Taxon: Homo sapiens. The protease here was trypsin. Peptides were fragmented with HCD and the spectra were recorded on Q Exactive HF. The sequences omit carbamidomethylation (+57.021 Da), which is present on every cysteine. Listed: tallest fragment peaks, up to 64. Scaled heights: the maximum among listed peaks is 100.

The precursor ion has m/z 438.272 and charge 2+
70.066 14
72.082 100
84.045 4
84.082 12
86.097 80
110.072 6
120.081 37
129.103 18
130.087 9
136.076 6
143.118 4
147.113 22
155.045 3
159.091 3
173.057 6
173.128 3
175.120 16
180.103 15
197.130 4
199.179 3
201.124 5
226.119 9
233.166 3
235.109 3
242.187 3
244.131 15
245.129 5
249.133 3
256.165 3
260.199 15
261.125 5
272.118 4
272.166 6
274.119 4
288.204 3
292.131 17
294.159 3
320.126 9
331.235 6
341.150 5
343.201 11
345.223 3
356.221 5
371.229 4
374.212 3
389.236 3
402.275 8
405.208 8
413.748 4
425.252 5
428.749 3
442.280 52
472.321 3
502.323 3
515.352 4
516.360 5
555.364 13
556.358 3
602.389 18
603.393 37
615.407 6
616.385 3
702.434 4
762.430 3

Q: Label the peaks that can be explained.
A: 147.113 y1 +K, 260.199 y2 +L, 389.236 y3 +E, 502.323 y4 +I, 615.407 y5 +L, 762.430 y6 +M[Oxidation], 261.125 b2 +LM[Oxidation], 374.212 b3 +L, 129.103 y1-H2O, 130.087 y1-NH3, 242.187 y2-H2O, 371.229 y3-H2O, 197.130 b2-CH4SO, 356.221 LIE internal, 84.045 E-H2O immonium, 84.082 K-NH3 immonium, 86.097 L/I immonium

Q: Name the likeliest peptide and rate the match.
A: LM[Oxidation]LIELK (0.99)
Another precursor seems to contribute: GDFIPGLR/2 at m/z 437.75, with 173.057 b2, 175.120 y1, 288.204 y2, 320.126 b3, 345.223 y3, 442.280 y4, 555.364 y5, 702.434 y6